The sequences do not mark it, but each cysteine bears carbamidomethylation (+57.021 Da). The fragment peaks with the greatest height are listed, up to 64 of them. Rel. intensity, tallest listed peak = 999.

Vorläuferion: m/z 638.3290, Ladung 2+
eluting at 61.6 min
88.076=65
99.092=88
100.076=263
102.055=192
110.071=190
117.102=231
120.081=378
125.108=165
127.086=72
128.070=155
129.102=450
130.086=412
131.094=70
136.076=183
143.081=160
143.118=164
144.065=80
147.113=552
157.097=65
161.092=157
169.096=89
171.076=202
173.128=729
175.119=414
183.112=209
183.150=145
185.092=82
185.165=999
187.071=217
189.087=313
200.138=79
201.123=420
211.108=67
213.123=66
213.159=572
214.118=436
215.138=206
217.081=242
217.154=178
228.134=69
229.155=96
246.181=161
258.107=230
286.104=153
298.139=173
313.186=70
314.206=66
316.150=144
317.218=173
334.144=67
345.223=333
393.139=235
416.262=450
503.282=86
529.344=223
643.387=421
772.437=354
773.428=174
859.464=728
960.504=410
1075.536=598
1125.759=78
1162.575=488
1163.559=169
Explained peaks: y1 +R = 175.12 | y3 +GL = 345.22 | y4 +A = 416.26 | y5 +L = 529.34 | y6 +N = 643.39 | y7 +E = 772.44 | y8 +S = 859.46 | y9 +T = 960.50 | y10 +D = 1075.54 | y11 +S = 1162.58 | b2 +LS = 201.12 | b3 +D = 316.15 | b2-18 = 183.11 | b3-18 = 298.14 | a2 = 173.13 | Imm-E = 102.06
Best candidate: LSDTSENLAGLR
Reliability: 99%
Formula: C52H90N16O21 | Calculated monoisotopic mass: 1274.6466 Da | Mass error: -2.5 ppm | Observed mass: 1274.643 Da | Residues whose order the peaks leave open: G10-L11

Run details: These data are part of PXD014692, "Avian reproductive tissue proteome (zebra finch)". This one is from Taeniopygia guttata. Experimental condition: run type: fraction series; extract: RIPA buffer protein extract, SDS-PAGE in-gel tryptic digest. The proteins underwent trypsin digestion. Acquisition details: instrument Q Exactive, fragmentation HCD.